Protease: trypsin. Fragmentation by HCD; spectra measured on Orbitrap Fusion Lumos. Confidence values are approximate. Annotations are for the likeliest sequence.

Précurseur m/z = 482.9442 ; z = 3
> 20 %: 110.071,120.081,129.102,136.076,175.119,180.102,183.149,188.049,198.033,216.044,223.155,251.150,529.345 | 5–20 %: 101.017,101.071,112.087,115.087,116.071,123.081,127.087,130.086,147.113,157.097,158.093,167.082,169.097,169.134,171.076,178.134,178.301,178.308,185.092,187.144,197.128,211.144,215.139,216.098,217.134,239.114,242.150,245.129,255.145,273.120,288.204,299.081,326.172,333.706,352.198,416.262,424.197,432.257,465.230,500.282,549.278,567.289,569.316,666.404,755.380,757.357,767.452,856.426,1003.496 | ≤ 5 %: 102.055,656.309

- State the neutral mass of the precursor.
  1445.811 Da, where the mass equals 3 times (m/z − 1.00728).

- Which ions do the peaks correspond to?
  y(1) +R = 175.119 | y(2) +L = 288.204 | y(3) +Q = 416.262 | y(4) +L = 529.345 | y(5) +H = 666.404 | y(5)++ = 333.706 | y(6) +T = 767.452 | b(2) +HL = 251.150 | b(3) +T = 352.198 | b(5) +NT = 567.289 | y(1)-NH3 = 158.093 | y(7)-NH3++ = 432.257 | b(5)-H2O = 549.278 | a(2) = 223.155 | imm Q = 101.071 | imm H = 110.071 | imm R-NH3 = 112.087

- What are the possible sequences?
  HLTNTLTHLQLR (confidence 0.99)

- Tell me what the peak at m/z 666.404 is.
  The signal at m/z 666.404 corresponds to y(5), namely the last 5 residues (HLQLR), charge 1+.